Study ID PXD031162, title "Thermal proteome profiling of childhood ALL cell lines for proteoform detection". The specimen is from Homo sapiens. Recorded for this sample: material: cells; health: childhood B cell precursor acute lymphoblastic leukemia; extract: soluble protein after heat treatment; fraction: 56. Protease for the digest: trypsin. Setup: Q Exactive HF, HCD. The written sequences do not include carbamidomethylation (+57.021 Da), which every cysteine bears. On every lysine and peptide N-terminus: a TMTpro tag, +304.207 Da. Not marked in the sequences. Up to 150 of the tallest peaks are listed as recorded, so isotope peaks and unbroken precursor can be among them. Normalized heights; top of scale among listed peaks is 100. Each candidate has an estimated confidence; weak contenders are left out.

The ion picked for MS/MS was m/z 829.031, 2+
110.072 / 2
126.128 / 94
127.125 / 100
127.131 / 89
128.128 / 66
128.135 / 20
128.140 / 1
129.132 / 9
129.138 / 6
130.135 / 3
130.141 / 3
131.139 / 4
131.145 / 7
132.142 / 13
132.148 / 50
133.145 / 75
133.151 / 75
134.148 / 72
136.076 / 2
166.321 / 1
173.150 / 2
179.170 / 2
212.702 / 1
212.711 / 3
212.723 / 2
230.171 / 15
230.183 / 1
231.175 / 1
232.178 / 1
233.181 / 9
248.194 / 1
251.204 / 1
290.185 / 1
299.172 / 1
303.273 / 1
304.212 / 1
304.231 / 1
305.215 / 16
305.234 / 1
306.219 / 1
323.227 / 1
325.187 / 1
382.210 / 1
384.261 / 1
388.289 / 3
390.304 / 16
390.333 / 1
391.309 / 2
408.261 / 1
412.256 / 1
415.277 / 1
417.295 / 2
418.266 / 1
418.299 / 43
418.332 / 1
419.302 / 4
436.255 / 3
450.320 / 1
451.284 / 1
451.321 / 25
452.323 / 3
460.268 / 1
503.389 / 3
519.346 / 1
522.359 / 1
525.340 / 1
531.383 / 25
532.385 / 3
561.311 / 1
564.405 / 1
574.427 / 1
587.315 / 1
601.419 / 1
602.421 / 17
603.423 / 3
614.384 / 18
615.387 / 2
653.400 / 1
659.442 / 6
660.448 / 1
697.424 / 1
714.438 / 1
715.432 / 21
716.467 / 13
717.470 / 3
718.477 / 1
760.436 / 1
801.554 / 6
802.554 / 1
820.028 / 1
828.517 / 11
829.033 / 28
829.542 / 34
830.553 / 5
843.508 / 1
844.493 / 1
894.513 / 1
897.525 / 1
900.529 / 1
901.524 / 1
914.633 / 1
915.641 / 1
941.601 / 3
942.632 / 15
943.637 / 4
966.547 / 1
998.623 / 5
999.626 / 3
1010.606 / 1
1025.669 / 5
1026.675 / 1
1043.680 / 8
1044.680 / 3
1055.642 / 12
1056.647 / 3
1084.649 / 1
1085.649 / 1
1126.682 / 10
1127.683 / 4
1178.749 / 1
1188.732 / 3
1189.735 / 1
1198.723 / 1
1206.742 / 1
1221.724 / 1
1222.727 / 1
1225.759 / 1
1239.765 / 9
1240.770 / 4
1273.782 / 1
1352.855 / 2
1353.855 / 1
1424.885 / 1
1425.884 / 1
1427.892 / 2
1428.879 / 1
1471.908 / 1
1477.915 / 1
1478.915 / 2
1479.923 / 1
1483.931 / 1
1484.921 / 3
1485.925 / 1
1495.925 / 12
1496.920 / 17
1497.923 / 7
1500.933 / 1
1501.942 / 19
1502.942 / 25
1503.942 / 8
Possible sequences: {"LLAGGLLTYK": "99%"}
Modifications: only the fixed ones; Calculated monoisotopic mass: 1656.0471 Da; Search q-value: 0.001; Source protein: Dual E2 ubiquitin-conjugating enzyme/E3 ubiquitin-protein ligase BIRC6 (BIRC6, Q9NR09); Protein positions: 567-576; Neutral mass: 1656.047 Da; Peptide ends: one end was not made by the enzyme; Stretches of unproven order: none
Peak identities: tag reporter = 126.128; tag reporter = 127.125; tag reporter = 127.131; tag reporter = 128.128; tag reporter = 128.135; tag reporter = 128.140; tag reporter = 129.132; tag reporter = 129.138; tag reporter = 130.135; tag reporter = 130.141; tag reporter = 131.139; tag reporter = 131.145; tag reporter = 132.142; tag reporter = 132.148; tag reporter = 133.145; tag reporter = 133.151; tag reporter = 134.148; imm. Y = 136.076; int. LAGG = 299.172; tag ion = 305.215; tag ion isotope = 306.219; a1+ = 390.304; a1+ isotope = 391.309; b1+ = 418.299; b1+ isotope = 419.302; y1+ = 451.321; y1+ isotope = 452.323; a2+ = 503.389; b2+ = 531.383; b2+ isotope = 532.385; a3+ = 574.427; b3+ = 602.421; b3+ isotope = 603.423; y2+ = 614.384; y2+ isotope = 615.387; b4+ = 659.442; b4+ isotope = 660.448; y3-H2O+ = 697.424; y3+ = 715.432; b5+ = 716.467; b5+ isotope = 717.470; b5+ 2nd isotope = 718.477; precursor-H2O++ = 820.028; precursor++ = 829.033; precursor++ isotope = 829.542; a7+ = 914.633; a7+ isotope = 915.641; y5+ = 941.601; b7+ = 942.632; b7+ isotope = 943.637; y6+ = 998.623; y6+ isotope = 999.626; b8-H2O+ = 1025.669; b8-H2O+ isotope = 1026.675; b8+ = 1043.680; b8+ isotope = 1044.680; y7+ = 1055.642; y7+ isotope = 1056.647; y8+ = 1126.682; y8+ isotope = 1127.683; a9+ = 1178.749; b9-H2O+ = 1188.732; b9-H2O+ isotope = 1189.735; b9+ = 1206.742; y9+ = 1239.765; y9+ isotope = 1240.770